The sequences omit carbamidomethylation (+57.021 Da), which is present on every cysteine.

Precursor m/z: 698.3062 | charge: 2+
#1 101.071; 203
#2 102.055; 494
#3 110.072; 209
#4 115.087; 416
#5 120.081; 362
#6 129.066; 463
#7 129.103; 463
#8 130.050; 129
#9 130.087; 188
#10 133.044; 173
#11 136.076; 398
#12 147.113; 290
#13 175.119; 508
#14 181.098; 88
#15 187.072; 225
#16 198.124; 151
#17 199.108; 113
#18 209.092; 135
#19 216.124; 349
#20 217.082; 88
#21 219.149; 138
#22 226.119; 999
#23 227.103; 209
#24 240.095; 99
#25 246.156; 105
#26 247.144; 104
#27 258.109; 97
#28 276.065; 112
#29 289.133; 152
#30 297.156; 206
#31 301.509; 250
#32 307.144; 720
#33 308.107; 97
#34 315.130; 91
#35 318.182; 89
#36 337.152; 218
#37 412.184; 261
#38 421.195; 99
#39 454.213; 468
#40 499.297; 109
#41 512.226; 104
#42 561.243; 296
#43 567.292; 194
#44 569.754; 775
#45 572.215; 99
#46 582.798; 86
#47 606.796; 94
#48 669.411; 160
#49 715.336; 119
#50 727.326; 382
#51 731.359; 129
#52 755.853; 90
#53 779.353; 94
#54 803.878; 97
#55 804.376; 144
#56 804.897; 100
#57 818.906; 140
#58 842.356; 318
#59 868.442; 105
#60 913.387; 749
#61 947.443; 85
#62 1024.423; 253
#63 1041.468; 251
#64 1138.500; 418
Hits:
1. AGEPQADCLFCK [0.99]
Modifications: only the fixed ones
Precursor mass error: +1.4 ppm
From protein: Histidine triad nucleotide-binding protein (OGH68_11545, A0ABY6I5E8)
Location: 2-13
Protein's organism: Streptomyces peucetius
Ion assignments:
* 226.119 = int(PQ)
* 569.754 = y(9)++
* 913.387 = y(7)
* 307.144 = y(2)
* 102.055 = imm E
* 454.213 = y(3)
* 129.103 = y(1)-H2O
* 129.066 = b(2)
* 1138.500 = y(9)
* 727.326 = y(5)
* 120.081 = imm F
* 842.356 = y(6)
* 561.243 = y(9)-NH3++
* 147.113 = y(1)
* 412.184 = int(GEPQ)
* 1024.423 = y(8)-NH3
* 187.072 = int(GE)
* 337.152 = b(4)-H2O
* 227.103 = int(EP)
* 297.156 = int(PQA)
* 101.071 = a(2)
* 567.292 = y(4)
* 130.087 = y(1)-NH3
* 133.044 = imm C(cam)
* 289.133 = y(2)-H2O
* 198.124 = int(PQ-CO)
* 209.092 = int(EP-H2O)
* 199.108 = int(EP-CO)
* 276.065 = int(DC)
* 512.226 = y(8)-H2O++
* 572.215 = int(PQADC)
* 240.095 = b(3)-H2O
* 258.109 = b(3)
* 308.107 = int(FC)
* 315.130 = int(QAD)

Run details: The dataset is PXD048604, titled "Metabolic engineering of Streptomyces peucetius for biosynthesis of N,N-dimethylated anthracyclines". The sample was taken from Streptomyces peucetius subsp. caesius. The industrial Streptomyces peucetius strain G001 was engineered with aclarubicin and rhodomycin pathway genes and a dnrS deletion to produce N,N-dimethylated anthracyclines. Label-free quantitative proteomics of the engineered strain MAG304, grown in E1 medium and harvested after 2, 3 or 4 days, was used to check whether the P450 DoxA is abundant enough. Digestion enzyme: trypsin. Which instrument and fragmentation? Q Exactive HF and HCD.